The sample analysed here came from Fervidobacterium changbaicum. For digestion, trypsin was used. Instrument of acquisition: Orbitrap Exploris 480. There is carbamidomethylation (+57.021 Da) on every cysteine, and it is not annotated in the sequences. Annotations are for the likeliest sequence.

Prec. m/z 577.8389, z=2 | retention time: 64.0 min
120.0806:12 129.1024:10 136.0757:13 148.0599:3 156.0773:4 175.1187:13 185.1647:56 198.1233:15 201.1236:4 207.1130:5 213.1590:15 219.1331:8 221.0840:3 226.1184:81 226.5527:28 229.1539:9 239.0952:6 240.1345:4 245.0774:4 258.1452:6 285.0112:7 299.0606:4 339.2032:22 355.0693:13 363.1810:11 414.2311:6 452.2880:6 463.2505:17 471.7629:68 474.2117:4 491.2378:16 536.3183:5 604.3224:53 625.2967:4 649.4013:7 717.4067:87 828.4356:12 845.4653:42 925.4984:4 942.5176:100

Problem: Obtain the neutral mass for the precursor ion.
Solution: 1153.663 Da, obtained as 2 × (m/z − 1.00728).

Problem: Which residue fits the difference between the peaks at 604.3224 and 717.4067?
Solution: The peaks are 113.0843 apart, matching leucine or isoleucine (L/I) with residue mass 113.0841.

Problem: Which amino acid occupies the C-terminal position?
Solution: Arginine (R)

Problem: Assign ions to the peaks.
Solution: 175.1187 y1 +R, 363.1810 y3 +GM, 491.2378 y4 +Q, 604.3224 y5 +I, 717.4067 y6 +I, 845.4653 y7 +Q, 942.5176 y8 +P, 471.7629 y8(2+), 213.1590 b2 +IV, 474.2117 y4-NH3, 828.4356 y7-NH3, 925.4984 y8-NH3, 463.2505 y8-NH3(2+), 185.1647 a2, 198.1233 int. PQ-CO, 226.1184 int. PQ, 339.2032 int. PQI, 452.2880 int. PQII

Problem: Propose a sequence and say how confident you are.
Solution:
  IVPQIIQGMR (confidence 0.99)

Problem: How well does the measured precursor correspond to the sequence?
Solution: Computed m/z 577.8394, giving -0.8 ppm error.